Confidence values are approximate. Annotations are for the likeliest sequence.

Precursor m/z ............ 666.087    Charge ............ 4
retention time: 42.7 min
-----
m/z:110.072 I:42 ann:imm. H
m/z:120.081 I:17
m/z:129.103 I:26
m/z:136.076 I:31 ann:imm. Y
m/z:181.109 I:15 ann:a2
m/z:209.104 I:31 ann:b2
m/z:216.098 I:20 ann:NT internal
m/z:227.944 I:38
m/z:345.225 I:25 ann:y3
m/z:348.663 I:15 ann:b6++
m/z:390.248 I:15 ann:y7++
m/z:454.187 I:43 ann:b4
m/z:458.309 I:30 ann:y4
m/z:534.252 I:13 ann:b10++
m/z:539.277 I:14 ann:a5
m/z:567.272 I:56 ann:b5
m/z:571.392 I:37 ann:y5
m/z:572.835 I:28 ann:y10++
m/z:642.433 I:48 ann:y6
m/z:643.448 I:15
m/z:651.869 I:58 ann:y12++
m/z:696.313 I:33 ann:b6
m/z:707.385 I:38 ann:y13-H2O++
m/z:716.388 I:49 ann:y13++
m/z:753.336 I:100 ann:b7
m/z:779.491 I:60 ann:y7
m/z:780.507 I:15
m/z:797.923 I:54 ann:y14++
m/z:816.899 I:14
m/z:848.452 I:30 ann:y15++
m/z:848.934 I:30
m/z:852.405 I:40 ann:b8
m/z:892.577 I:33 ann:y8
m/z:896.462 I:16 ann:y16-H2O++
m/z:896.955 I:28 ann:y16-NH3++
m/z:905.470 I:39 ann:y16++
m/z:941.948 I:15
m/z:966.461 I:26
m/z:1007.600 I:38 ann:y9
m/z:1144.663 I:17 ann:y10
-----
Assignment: HAMNLEGVNTYEGTHDIHALILGR
Reliability: 99%
Lower-ranked matches: n/a
PTMs: none; Calculated mass: 2660.3129 Da; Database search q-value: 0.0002; Precursor neutral mass: 2660.319 Da; Residues whose order the peaks leave open: H1-A2, M3-N4, G13-T14, L22-R24

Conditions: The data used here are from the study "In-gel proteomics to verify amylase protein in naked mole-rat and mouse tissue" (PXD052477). Species in the dataset: Mus musculus and Heterocephalus glaber. Sample details: extract: in-gel tryptic digest. The digest was prepared with trypsin. The mass spectrometer used was Orbitrap Exploris 480, with HCD as the fragmentation method.